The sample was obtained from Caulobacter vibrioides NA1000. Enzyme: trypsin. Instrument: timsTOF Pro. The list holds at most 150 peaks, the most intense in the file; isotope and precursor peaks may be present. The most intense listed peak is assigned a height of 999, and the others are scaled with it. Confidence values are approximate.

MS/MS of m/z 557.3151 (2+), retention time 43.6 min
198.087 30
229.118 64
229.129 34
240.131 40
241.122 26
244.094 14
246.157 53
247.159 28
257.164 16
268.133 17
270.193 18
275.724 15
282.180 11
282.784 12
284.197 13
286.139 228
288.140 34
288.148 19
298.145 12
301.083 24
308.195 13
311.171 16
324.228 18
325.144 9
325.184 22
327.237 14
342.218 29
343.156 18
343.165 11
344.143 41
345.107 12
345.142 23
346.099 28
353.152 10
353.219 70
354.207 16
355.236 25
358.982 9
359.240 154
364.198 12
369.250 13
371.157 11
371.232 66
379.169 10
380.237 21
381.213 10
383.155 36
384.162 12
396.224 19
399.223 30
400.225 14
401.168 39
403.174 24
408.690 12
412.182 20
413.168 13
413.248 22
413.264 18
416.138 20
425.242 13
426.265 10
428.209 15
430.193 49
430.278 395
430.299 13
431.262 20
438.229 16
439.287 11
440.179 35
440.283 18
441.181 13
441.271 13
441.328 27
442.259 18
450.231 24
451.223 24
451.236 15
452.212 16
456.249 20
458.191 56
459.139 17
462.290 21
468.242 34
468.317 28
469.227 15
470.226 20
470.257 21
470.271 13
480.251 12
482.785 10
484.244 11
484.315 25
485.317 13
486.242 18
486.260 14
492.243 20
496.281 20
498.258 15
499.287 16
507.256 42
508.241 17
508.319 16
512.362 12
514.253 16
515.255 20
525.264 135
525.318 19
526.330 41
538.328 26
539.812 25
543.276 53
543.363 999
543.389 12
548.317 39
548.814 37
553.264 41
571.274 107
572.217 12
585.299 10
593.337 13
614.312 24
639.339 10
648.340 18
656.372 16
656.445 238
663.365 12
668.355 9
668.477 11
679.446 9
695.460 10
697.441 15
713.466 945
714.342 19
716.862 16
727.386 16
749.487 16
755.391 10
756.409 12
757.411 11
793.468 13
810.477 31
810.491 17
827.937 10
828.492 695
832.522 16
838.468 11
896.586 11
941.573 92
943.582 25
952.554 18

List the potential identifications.
GDLDGLLALAR, probability 99%

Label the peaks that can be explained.
229.118 (internal-DL); 229.129 (y2-NH3); 246.157 (y2); 268.133 (b3-H2O); 284.197 (internal-GLL); 286.139 (b3); 342.218 (y3-NH3); 344.143 (internal-DLD); 355.236 (internal-GLLA); 359.240 (y3); 369.250 (internal-LALA); 383.155 (b4-H2O); 399.223 (internal-LDGL); 400.225 (internal-LDGL M+1); 401.168 (b4); 413.248 (y4-NH3); 430.193 (a5); 430.278 (y4); 440.179 (b5-H2O); 441.181 (b5-H2O M+1); 458.191 (b5); 462.290 (y9-H2O^2+); 526.330 (y5-NH3); 543.276 (a6); 543.363 (y5); 548.317 (precursor-H2O^2+); 548.814 (precursor-H2O^2+ M+1); 553.264 (b6-H2O); 571.274 (b6); 656.445 (y6); 713.466 (y7); 755.391 (b8); 810.477 (y8-H2O); 828.492 (y8); 941.573 (y9)

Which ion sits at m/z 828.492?
m/z 828.492 = y8; the last 8 residues (DGLLALAR), charge 1+.

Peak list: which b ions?
b3, b4, b5, b6 and b8.